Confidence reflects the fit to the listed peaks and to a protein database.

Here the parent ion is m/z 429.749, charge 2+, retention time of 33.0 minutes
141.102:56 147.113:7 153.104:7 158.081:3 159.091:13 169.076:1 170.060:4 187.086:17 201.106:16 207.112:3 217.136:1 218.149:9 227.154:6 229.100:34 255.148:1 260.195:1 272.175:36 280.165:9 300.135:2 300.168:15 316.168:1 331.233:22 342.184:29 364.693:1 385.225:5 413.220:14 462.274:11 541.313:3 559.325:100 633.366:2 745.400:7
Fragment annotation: 147.113: y1; 159.091: immonium W; 201.106: int. PM-CO; 218.149: y2; 229.100: int. PM; 272.175: a2; 280.165: y5++; 300.168: b2; 316.168: int. MLA; 331.233: y3; 342.184: int. PML; 364.693: y6-NH3++; 413.220: int. PMLA; 462.274: y4; 559.325: y5; 745.400: y6
Peptide: LWPMLAK [0.99]
Modifications: none; Elemental formula: C42H67N9O8S; Monoisotopic mass: 857.4833 Da; Explained intensity: 74%; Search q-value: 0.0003; Residues whose order the peaks leave open: none

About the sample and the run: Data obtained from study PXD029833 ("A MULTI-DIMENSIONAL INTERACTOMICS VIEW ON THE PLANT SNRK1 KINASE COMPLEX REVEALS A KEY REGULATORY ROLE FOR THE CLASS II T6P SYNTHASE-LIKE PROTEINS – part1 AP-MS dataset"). Sample species: Arabidopsis thaliana. Peptides were produced with trypsin as the protease.